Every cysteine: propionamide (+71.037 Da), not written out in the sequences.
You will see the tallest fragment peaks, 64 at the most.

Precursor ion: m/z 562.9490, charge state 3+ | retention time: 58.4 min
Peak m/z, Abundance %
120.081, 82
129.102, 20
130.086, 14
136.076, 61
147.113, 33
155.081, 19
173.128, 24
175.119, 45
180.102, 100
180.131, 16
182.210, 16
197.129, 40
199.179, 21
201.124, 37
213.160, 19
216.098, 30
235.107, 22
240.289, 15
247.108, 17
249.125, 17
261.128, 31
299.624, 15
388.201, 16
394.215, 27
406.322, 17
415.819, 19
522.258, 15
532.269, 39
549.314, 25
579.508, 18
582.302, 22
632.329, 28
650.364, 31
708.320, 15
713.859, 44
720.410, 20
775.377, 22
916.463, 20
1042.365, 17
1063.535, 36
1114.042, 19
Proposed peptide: IM[+15.9949]YTVFEHTFQVR - high, 99%
Modified residues: oxidation on M2; Formula: C78H115N19O21S; Residues the ladder does not order: I1-M2, T4-V5, F10-V12
Matched peaks: 120.081 is F immonium, 136.076 is Y immonium, 173.128 is internal-TV-CO, 175.119 is y1, 197.129 is b2-CH4SO, 201.124 is internal-TV, 249.125 is internal-TF, 261.128 is b2, 394.215 is y6²⁺, 532.269 is y8²⁺, 549.314 is y4, 632.329 is y10²⁺, 650.364 is y5, 713.859 is y11²⁺, 916.463 is y7, 1063.535 is y8

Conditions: The origin of the sample is Bos taurus. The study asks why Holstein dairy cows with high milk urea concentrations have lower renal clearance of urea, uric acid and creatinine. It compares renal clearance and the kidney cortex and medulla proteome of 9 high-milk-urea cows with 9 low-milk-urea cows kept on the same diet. Experimental condition: strain: German Holstein; material: kidney cortex and medulla; medium: total mixed ration, 15% crude protein. Protein digestion was performed with trypsin. Instrument of acquisition: Q Exactive HF.